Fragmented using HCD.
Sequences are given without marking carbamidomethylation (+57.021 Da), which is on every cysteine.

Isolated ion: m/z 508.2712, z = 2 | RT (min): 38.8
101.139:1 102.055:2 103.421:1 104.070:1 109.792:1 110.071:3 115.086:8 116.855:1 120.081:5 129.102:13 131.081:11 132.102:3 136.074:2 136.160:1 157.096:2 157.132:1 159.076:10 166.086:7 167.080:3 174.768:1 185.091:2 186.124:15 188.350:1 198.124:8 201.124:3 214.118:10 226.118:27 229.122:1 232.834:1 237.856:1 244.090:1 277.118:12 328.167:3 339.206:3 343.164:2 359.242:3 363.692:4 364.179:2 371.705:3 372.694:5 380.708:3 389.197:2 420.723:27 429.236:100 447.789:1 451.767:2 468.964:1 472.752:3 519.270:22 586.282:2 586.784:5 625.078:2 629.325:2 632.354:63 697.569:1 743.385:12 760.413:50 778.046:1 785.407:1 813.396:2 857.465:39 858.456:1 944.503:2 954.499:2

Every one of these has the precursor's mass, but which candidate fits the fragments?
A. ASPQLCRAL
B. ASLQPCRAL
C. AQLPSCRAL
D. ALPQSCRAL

ASPQLCRAL, candidate A. Count the b and y ions that match: 12 for A, 10 for B, 6 for C and 6 for D.

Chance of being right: 99%
Peak labels:
mz,ion
429.236,y7^2
632.354,y5
760.413,y6
857.465,y7
420.723,y7-NH3^2
226.118,internal-PQ
519.270,y4
743.385,y6-NH3
131.081,a2
159.076,b2
198.124,internal-PQ-CO
359.242,y3
472.752,y8^2
380.708,y6^2
132.102,y1
167.080,internal-SP-H2O
185.091,internal-SP
944.503,y8
813.396,b7
157.096,internal-SP-CO
785.407,a7